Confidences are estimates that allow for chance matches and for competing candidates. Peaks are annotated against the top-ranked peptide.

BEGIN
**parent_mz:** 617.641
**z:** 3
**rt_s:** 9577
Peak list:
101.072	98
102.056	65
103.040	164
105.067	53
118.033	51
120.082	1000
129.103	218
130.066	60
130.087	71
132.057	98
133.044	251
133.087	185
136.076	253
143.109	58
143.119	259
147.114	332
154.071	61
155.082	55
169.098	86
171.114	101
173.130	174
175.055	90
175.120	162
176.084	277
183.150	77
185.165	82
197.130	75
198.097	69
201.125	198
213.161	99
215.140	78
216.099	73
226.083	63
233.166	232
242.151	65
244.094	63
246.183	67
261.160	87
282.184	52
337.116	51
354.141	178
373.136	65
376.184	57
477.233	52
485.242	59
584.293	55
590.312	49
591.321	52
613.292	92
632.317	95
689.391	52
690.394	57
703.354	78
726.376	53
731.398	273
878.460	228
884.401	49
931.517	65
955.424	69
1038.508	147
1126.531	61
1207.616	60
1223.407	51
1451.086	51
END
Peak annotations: 120.082 imm(F); 147.114 y1; 731.398 y6; 133.044 imm(C(cam)); 878.460 y7; 129.103 y1-H2O; 354.141 b3-H2O; 1038.508 y8; 101.072 imm(Q); 613.292 b5; 216.099 a2; 130.087 y1-NH3; 955.424 b8-H2O; 246.183 y2; 373.136 internal-NQ(deam)E; 102.056 a1; 244.094 b2; 226.083 b2-H2O; 485.242 b4; 726.376 b6
Interpretation: ENQLQLSC(cam)FINQ(deam)EVK - tentative or ENQLQLSC(cam)FIN(deam)QEVK - tentative
These differ only in where the modification sits.
Organism: Homo sapiens

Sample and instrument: Material from Homo sapiens was analysed. The sample: method: Q Exactive, LC-MS/MS. The proteins were cleaved with trypsin. Spectra were acquired by HCD fragmentation.